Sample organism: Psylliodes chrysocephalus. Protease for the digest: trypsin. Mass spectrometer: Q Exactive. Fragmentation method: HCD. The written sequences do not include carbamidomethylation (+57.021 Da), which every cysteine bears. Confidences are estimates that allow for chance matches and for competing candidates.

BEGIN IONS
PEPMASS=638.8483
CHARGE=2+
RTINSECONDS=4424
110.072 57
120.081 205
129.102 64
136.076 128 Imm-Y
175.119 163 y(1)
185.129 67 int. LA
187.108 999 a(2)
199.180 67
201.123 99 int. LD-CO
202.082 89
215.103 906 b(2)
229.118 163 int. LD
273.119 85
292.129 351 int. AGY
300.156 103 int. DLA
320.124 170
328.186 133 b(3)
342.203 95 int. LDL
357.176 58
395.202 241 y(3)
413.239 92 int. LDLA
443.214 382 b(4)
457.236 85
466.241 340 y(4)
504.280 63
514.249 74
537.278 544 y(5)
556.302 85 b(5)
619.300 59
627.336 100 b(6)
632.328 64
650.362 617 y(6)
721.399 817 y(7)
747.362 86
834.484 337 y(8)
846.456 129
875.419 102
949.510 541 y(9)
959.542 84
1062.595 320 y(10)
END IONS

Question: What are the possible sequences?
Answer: DVLDLALAAGYR
Conf.: very high

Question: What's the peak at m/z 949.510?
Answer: mz=949.510; ion=y(9); description=the last 9 residues (DLALAAGYR), charge 1+

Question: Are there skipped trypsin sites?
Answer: Missed cleavages: none.